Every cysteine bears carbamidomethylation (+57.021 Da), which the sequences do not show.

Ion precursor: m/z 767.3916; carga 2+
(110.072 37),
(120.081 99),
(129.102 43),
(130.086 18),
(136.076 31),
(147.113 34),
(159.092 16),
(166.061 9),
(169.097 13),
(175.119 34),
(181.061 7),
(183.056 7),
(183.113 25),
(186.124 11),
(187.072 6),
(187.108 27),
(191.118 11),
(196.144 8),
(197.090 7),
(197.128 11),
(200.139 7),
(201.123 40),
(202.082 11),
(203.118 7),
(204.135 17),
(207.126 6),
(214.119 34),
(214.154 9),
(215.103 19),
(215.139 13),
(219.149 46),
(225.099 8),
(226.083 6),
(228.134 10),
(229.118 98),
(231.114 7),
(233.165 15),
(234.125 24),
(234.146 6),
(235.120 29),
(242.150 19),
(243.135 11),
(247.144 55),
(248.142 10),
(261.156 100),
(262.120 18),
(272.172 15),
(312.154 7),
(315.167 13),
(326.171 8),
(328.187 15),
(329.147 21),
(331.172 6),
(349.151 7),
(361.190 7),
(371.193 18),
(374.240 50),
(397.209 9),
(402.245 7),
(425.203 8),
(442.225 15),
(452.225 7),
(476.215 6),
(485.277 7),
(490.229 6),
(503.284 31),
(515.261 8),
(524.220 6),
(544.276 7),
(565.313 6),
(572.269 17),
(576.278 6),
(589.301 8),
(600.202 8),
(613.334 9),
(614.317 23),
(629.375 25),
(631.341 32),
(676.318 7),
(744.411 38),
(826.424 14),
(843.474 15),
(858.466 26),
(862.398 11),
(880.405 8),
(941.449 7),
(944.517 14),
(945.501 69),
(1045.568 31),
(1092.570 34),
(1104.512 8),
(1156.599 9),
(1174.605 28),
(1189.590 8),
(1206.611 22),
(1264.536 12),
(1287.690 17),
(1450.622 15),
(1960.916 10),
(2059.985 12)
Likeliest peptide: IDVNFSNIQEIGGK
Reliability: high, 90%
Modified residues: none
Calculated monoisotopic mass: 1532.7835 Da
Explained intensity: 58%
Bonds covered: 11 of 13
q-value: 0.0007
Neutral mass: 1532.769 Da
Order taken from the database: I1-D2, N7-I8
What each peak is: 261.156 = y3 | 120.081 = imm F | 229.118 = b2 | 945.501 = y9 | 374.240 = y4 | 129.102 = y1-H2O | 201.123 = a2 | 214.119 = int VN | 1092.570 = y10 | 147.113 = y1 | 631.341 = y6 | 503.284 = y5 | 187.108 = y2-NH3 | 858.466 = y8 | 234.125 = int NF-CO | 614.317 = y6-NH3 | 1206.611 = y11 | 329.147 = int DVN | 215.103 = int DV | 242.150 = int IQ | 130.086 = y1-NH3 | 262.120 = int NF | 371.193 = int IQE | 204.135 = y2 | 572.269 = b5-NH3 | 328.187 = b3 | 442.225 = b4 | 215.139 = int EI-CO | 315.167 = int SNI | 186.124 = y2-H2O | 243.135 = int EI | 202.082 = int SN | 228.134 = int NI | 214.154 = int IQ-CO | 613.334 = y6-H2O | 425.203 = b4-NH3 | 1189.590 = y11-NH3 | 589.301 = b5 | 349.151 = int NFS | 200.139 = int NI-CO | 361.190 = int VNF | 485.277 = y5-H2O | 476.215 = int DVNF

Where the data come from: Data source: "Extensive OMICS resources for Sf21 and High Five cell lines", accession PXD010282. The study's record names Spodoptera frugiperda and Trichoplusia ni. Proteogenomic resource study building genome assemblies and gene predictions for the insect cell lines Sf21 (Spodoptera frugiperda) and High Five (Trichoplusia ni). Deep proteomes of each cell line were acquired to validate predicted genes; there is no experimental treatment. Sample conditions: strain: Sf21; material: cells; extract: tryptic peptides, high pH reversed-phase prefractionated; method: MaxQuant Andromeda peak list, HCD FTMS. Enzyme: trypsin. The peak lists were processed by MaxQuant, which moves fragments of known charge to their 1+ m/z.